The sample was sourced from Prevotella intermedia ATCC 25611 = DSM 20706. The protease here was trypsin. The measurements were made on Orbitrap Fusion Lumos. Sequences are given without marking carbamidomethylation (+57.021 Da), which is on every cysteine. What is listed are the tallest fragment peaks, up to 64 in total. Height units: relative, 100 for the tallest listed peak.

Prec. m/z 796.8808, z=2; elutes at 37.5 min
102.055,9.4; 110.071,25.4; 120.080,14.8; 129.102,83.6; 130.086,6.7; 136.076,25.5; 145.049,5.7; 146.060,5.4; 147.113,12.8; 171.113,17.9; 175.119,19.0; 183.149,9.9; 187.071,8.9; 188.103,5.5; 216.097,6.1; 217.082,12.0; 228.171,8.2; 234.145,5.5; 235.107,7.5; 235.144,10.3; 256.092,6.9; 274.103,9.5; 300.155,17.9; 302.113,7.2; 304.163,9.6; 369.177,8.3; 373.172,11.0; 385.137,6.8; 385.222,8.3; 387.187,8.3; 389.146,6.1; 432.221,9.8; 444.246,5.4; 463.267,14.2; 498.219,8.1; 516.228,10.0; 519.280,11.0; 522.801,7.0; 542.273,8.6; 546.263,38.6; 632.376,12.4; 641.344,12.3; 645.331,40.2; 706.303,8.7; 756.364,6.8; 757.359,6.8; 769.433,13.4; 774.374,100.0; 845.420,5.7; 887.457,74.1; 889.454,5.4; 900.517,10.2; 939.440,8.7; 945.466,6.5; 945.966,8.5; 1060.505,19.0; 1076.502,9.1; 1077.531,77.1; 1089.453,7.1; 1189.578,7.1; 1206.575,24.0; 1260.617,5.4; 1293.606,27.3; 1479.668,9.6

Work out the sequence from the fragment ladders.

A neutral mass of 1591.747 Da follows from the precursor at m/z 796.8808 with charge 2+.

The y ions, taken from the C-terminus, build up from water plus a proton (19.018):
y1 175.119: +156.101 = R
y2 304.163: +129.044 = E
y3 432.221: +128.058 = Q
y4 546.263: +114.042 = N
y5 645.331: +99.068 = V
y6 774.374: +129.043 = E
y7 887.457: +113.083 = L/I
y8 1077.531: +190.074 = W(+3.99)
y9 1206.575: +129.044 = E
y10 1293.606: +87.031 = S
y? 1479.668: +186.062 = possibly W, or A + D, or E + G (order not shown)
Remainder from the last y ion to MH+: 113.09 = L/I

Beginning at a proton (1.007), read the b ions from the N-terminus:
b2 171.113: +170.106 = possibly A + V, or G + L/I (order not shown)
b3 300.155: +129.042 = E
b4 387.187: +87.032 = S
b5 516.228: +129.041 = E
b6 706.303: +190.075 = W(+3.99)

From b 171.113, y 1479.668 and the neutral mass: 57.02 = G

The spectrum is assigned to LGESEW[+3.9949]LEVNQER, calculated mass 1591.748 Da. The steps do not tell L from I, so the letters chosen there are not shown by the ladders.

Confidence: probable
Identified fragments:
  102.055 imm. E
  171.113 b2
  175.119 y1
  187.071 int. GE
  217.082 int. ES
  256.092 int. GES-H2O
  274.103 int. GES
  300.155 b3
  304.163 y2
  369.177 b4-H2O
  387.187 b4
  432.221 y3
  498.219 b5-H2O
  516.228 b5
  546.263 y4
  645.331 y5
  706.303 b6
  756.364 y6-H2O
  774.374 y6
  887.457 y7
  1060.505 y8-NH3
  1077.531 y8
  1206.575 y9
  1293.606 y10
  1479.668 y12